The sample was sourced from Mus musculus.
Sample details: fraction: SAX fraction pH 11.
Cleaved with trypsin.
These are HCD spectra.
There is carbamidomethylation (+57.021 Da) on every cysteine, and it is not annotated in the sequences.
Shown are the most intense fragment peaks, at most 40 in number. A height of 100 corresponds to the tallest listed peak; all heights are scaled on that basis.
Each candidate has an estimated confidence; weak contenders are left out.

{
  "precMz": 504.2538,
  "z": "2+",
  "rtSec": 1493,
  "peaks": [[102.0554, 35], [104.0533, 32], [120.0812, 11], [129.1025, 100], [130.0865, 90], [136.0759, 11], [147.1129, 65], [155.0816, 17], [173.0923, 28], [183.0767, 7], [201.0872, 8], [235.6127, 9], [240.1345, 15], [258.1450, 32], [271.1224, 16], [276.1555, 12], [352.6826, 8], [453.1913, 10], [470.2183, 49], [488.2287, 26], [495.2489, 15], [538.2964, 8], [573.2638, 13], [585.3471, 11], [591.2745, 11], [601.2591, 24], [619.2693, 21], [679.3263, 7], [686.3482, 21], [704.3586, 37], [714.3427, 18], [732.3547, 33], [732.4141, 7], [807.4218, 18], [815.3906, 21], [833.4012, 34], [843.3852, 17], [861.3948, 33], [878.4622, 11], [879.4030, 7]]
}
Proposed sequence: EAMRMLEK, 0.99
Elemental formula: C41H74N12O13S2
Calculated monoisotopic mass: 1006.4940 Da
Intensity explained: 81%
Backbone bonds with an ion: 6 of 7
Organism: Mus musculus
Measured neutral mass: 1006.493 Da
Order taken from the database: M3-R4
What each peak is: y1 147.1129, y2 276.1555, y6 807.4218, y7 878.4622, b2 201.0872, b4 488.2287, b5 619.2693, b6 732.3547, b7 861.3948, y1-H2O 129.1025, y1-NH3 130.0865, y2-H2O 258.1450, b2-H2O 183.0767, b4-H2O 470.2183, b4-H2O 2+ 235.6127, b5-H2O 601.2591, b6-H2O 714.3427, b7-H2O 843.3852, a1 102.0554, a2 173.0923, a5 591.2745, a6 704.3586, a7 833.4012, parent-H2O 2+ 495.2489, imm(M) 104.0533